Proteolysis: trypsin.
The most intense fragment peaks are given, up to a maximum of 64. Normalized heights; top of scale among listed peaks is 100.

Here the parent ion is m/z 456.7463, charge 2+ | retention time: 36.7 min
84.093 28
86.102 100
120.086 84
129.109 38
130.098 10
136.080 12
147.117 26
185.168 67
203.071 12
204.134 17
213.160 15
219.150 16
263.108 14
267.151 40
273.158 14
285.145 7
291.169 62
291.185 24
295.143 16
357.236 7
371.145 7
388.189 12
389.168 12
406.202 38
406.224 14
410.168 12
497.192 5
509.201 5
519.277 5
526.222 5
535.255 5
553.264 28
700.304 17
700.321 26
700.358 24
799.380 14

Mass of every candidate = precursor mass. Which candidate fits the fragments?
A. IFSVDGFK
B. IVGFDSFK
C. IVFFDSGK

Candidate C, IVFFDSGK. The b and y ions that match come to 2 for A, 4 for B and 8 for C.

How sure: almost certain, 99%
Annotation: 147.117 (y1+); 204.134 (y2+); 291.169 (y3+); 406.202 (y4+); 553.264 (y5+); 700.321 (y6+); 799.380 (y7+); 213.160 (b2+); 273.158 (y3-H2O+); 388.189 (y4-H2O+); 389.168 (y4-NH3+); 535.255 (y5-H2O+); 185.168 (a2+); 203.071 (DS internal); 263.108 (FD internal); 267.151 (FF-CO internal); 295.143 (FF internal); 410.168 (FFD internal)